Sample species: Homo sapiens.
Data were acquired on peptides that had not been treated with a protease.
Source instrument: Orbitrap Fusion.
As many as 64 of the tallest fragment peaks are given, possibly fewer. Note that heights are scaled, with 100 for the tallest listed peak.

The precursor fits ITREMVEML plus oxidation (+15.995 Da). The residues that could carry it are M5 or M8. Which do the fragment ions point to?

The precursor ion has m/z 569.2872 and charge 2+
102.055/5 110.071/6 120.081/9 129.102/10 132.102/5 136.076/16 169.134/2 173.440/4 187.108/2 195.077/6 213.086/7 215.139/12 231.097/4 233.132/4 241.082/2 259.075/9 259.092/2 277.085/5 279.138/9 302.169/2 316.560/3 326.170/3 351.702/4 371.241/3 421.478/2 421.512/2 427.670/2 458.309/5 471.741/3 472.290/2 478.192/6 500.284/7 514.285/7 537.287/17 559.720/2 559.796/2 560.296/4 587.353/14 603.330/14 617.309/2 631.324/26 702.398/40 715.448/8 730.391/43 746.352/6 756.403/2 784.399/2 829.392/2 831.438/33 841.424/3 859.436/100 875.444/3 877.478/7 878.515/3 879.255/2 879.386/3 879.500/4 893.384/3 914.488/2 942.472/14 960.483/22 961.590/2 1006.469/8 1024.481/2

The site turns out to be M8: ITREMVEM[Oxidation]L. b5 at 631.324, b6 at 730.391 and b7 at 859.436: consistent with M8, not with M5.

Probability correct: 99%
Fragment ions: 132.102 [y1], 279.138 [y2], 1024.481 [y8], 215.139 [b2], 371.241 [b3], 500.284 [b4], 631.324 [b5], 730.391 [b6], 859.436 [b7], 1006.469 [b8], 960.483 [y8-CH4SO], 841.424 [b7-H2O], 942.472 [b8-CH4SO], 472.290 [a4], 603.330 [a5], 702.398 [a6], 831.438 [a7], 537.287 [p-CH4SO(2+)], 102.055 [Imm-E]